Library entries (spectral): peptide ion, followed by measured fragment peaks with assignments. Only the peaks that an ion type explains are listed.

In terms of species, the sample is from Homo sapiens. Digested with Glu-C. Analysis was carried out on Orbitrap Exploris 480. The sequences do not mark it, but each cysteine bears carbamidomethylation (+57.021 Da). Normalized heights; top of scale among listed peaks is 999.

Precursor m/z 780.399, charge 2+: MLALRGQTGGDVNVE
130.0499=58 y1-H2O
148.0604=225 y1
217.1369=462 a2
245.1315=216 b2
247.1286=246 y2
316.1690=143 b3
329.1441=64 int. DVN
331.1239=57 int. TGGD
550.7784=337 b11²⁺
585.3548=96 b5
706.8696=154 b14²⁺
770.4348=191 b7
843.4881=57 a8
871.4790=109 b8
928.5034=88 b9
985.5297=88 b10
1100.5520=999 b11
1199.6210=256 b12
1313.6630=393 b13
ID confidence: 99%

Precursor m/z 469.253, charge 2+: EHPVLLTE
110.0712=108 immonium H
130.0498=261 y1-H2O
148.0604=999 y1
169.1334=178 int. PV-CO
187.1442=36 int. LT-CO
197.1283=280 int. PV
215.1393=58 int. LT
231.0974=180 y2-H2O
239.1135=62 a2
249.0959=115 b2-H2O
249.1102=533 y2
267.1086=573 b2
310.2123=375 int. PVL
344.1812=99 y3-H2O
364.1602=76 b3
423.2959=83 int. PVLL
435.2342=72 a4
445.2194=133 b4-H2O
457.2657=56 y4-H2O
463.2295=222 b4
524.3437=37 int. PVLLT
548.3190=91 a5
558.3032=114 b5-H2O
576.3138=496 b5
653.3874=110 y6-H2O
661.4038=91 a6
689.3984=208 b6
772.4371=35 b7-H2O
ID confidence: 99%